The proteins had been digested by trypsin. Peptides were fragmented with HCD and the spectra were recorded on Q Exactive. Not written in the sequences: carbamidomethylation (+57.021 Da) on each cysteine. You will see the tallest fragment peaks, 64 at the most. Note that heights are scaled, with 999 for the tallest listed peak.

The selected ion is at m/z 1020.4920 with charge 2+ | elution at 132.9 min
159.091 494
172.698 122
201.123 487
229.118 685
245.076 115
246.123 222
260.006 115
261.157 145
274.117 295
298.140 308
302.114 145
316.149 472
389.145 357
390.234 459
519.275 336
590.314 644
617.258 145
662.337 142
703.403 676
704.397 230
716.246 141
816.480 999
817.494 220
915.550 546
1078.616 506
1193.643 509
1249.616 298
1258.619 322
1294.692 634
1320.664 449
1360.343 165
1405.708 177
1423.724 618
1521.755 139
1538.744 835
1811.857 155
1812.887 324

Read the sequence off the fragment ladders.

A neutral mass of 2038.969 Da follows from the precursor at m/z 1020.4920 with charge 2+.

The y series is read from the C-terminus and starts from water plus a proton (19.018):
y ion 390.234: +371.216 = a stretch of undetermined residues
y ion 519.275: +129.041 = E
y ion 590.314: +71.039 = A
y ion 703.403: +113.089 = L/I
y ion 816.480: +113.077 = L/I
y ion 915.550: +99.070 = V
y ion 1078.616: +163.066 = Y
y ion 1193.643: +115.027 = D
y ion 1294.692: +101.049 = T
y ion 1423.724: +129.032 = E
y ion 1538.744: +115.020 = D
y ion 1811.857: +273.113 = a gap (could be C(+57.02) + L/I, or S + W, in either order)
Subtract the last y ion from the whole peptide (MH+): 228.12 = a gap (could be D + L/I, or E + V, in either order)

b ladder as read from the N-terminus, with a proton (1.007) as the base:
b2 229.118: +228.111 = a gap (could be D + L/I, or E + V, or M + P, in either order)
b3 316.149: +87.031 = S
b5 617.258: +301.109 = a gap (could be D + W, in either order)

Across the two ladders, b 316.149 to the complement of y 1538.744: 186.09 = W

Sequence with mass gaps: [228.111 Da]SWDETDYVLLAE[371.216 Da]. L is written for L/I.

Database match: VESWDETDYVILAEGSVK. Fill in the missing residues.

228.111 Da is VE, whose residues add up to 228.111.
371.216 Da is GSVK, whose residues add up to 371.217.
Peptide mass: 2038.974 Da (calculated).

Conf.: secure, 99%
Ion assignments:
159.091  W immonium
201.123  a2
229.118  b2
245.076  int DE
246.123  int SW-CO
274.117  int SW
298.140  b3-H2O
302.114  int WD
316.149  b3
389.145  int SWD
390.234  y4
519.275  y5
590.314  y6
617.258  b5
703.403  y7
816.480  y8
915.550  y9
1078.616  y10
1193.643  y11
1294.692  y12
1405.708  y13-H2O
1423.724  y13
1521.755  y14-NH3
1538.744  y14
1811.857  y16